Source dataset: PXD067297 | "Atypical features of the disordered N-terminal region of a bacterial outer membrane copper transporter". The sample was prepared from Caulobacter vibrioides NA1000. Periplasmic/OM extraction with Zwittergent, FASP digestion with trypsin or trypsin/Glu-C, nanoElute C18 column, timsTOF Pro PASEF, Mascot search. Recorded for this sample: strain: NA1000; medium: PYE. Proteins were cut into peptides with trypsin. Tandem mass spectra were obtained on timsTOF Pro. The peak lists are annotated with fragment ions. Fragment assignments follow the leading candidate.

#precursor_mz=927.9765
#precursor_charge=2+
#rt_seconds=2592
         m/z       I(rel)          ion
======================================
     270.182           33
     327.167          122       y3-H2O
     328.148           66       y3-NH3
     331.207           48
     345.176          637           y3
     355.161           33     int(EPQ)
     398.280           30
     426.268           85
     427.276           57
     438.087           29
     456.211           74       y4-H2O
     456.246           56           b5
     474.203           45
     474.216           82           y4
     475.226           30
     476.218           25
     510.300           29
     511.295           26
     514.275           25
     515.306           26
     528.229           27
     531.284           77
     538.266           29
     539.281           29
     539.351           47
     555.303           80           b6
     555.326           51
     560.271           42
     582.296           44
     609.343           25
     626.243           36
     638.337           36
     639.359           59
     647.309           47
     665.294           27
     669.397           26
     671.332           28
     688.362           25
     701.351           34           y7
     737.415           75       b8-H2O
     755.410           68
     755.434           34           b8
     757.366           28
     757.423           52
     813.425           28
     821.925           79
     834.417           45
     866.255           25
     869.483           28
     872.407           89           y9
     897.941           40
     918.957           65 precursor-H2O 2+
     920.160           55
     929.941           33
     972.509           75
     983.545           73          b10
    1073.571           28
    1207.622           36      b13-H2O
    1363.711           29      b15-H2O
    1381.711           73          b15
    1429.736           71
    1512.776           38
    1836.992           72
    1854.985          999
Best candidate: VLDGAVTVLDGNAGVEPQT
Match confidence: good, 90%
Molecular formula: C79H131N21O30
Monoisotopic mass: 1853.9371 Da
Precursor mass error: +0.7 ppm
Cleavages seen: 7 of 18
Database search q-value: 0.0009
Source protein: Elongation factor G (fusA, B8H414)
Position in protein: 98-116
Peptide ends: one end was not made by the enzyme